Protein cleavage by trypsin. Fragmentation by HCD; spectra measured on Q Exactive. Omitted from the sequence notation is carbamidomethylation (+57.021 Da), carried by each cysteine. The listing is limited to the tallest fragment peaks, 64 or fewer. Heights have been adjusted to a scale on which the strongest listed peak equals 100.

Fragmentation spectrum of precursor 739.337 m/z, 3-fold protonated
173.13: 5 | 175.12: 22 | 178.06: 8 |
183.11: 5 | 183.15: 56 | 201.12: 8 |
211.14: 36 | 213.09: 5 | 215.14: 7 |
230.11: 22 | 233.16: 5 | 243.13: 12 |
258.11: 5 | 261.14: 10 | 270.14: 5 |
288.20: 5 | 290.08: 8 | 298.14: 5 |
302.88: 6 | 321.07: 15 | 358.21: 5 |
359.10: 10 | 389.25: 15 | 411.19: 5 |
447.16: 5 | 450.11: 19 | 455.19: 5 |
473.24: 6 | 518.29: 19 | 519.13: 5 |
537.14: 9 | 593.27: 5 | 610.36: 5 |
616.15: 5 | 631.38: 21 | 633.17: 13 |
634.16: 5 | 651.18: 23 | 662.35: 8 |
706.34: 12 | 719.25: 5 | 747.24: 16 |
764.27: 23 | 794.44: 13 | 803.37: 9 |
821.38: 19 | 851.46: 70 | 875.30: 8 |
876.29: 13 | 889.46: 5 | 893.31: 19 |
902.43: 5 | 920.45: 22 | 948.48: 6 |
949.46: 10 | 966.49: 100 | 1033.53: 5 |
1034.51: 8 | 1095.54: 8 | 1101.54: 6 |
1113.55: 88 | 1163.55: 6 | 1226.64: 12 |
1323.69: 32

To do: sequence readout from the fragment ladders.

From precursor m/z 739.337 and charge 3+, the neutral mass comes to 2214.989 Da.

y series, C-terminal residue first, counted from water plus a proton (19.018):
y1 175.12: +156.10 = R
y2 288.20: +113.08 = L/I
y3 389.25: +101.05 = T
y4 518.29: +129.04 = E
y5 631.38: +113.09 = L/I
y6 794.44: +163.06 = Y
y7 851.46: +57.02 = G
y8 966.49: +115.03 = maybe D
y9 1113.55: +147.06 = F
y10 1226.64: +113.09 = L/I
y11 1323.69: +97.05 = P
End of the y ladder to MH+: 892.31 = an open gap

b ions read from the N-terminal end; the starting point is a proton (1.007):
b2 321.07: +320.06 = maybe C(+57.02) + C(+57.02)
b3 450.11: +129.04 = E
b4 537.14: +87.03 = S
b5 651.18: +114.04 = N
b6 764.27: +113.09 = L/I
b7 893.31: +129.04 = E

Result: (320.06 Da)ESNLEPLF(115.03 Da)GYLETLR, incomplete where a mass is shown. Any L could be I.

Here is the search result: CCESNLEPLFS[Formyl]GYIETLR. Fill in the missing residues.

Gap 320.06 -> C[Carbamidomethyl]C[Carbamidomethyl] (320.061)
Gap 115.03 -> S[Formyl] (115.027)
Whole peptide: calculated 2214.993 Da, measured 2214.989.

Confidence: fairly confident, 90%
Marked peaks:
| m/z | ion |
|---|---|
| 175.12 | y1 |
| 288.20 | y2 |
| 389.25 | y3 |
| 518.29 | y4 |
| 631.38 | y5 |
| 794.44 | y6 |
| 851.46 | y7 |
| 966.49 | y8 |
| 1113.55 | y9 |
| 1226.64 | y10 |
| 1323.69 | y11 |
| 662.35 | y11 2+ |
| 948.48 | y16 2+ |
| 321.07 | b2 |
| 450.11 | b3 |
| 537.14 | b4 |
| 651.18 | b5 |
| 764.27 | b6 |
| 893.31 | b7 |
| 949.46 | y8-NH3 |
| 1095.54 | y9-H2O |
| 519.13 | b4-H2O |
| 633.17 | b5-H2O |
| 634.16 | b5-NH3 |
| 747.24 | b6-NH3 |
| 875.30 | b7-H2O |
| 876.29 | b7-NH3 |
| 183.15 | int. PL-CO |
| 211.14 | int. PL |
| 215.14 | int. TL |
| 243.13 | int. LE |
| 290.08 | int. CE |
| 358.21 | int. PLF |
| 473.24 | int. PLFS[Formyl] |